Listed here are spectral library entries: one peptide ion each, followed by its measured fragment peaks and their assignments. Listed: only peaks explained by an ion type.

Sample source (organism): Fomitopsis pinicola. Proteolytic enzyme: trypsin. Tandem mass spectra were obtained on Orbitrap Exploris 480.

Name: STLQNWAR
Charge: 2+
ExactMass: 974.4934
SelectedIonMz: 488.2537
peak_mz: [158.092,159.092,161.091,175.119,189.088,246.157,546.277,657.311,674.338,787.417]
height: [75,92,45,58,52,26,73,33,100,48]
assignment: ["y1-NH3","imm W","a2","y1","b2","y2","y4","y5-NH3","y5","y6"]
Assignment confidence: very high, 99%

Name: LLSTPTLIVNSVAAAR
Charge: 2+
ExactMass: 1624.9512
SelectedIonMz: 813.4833
peak_mz: [161.092,171.077,171.113,175.119,181.098,189.086,199.108,199.180,201.122,215.139,227.175,294.183,296.197,312.191,314.208,317.194,388.231,397.244,425.276,574.329,606.357,688.374,787.442,900.527,1013.610,1114.660,1194.683,1211.711,1312.751,1399.794]
height: [3,8,5,4,5,3,11,46,3,4,33,7,13,9,8,3,5,8,6,6,12,20,46,39,18,16,3,100,4,23]
assignment: ["internal ST-CO","internal ST-H2O","internal VA","y1","internal TP-H2O","internal ST","internal TP","a2","internal LS","internal TL","b2","internal PTL-H2O","b3-H2O","internal PTL","b3","y3","y4","b4-H2O","internal PTLI","y6","y12++","y7","y8","y9","y10","y11","y12-NH3","y12","y13","y14"]
Assignment confidence: very high, 99%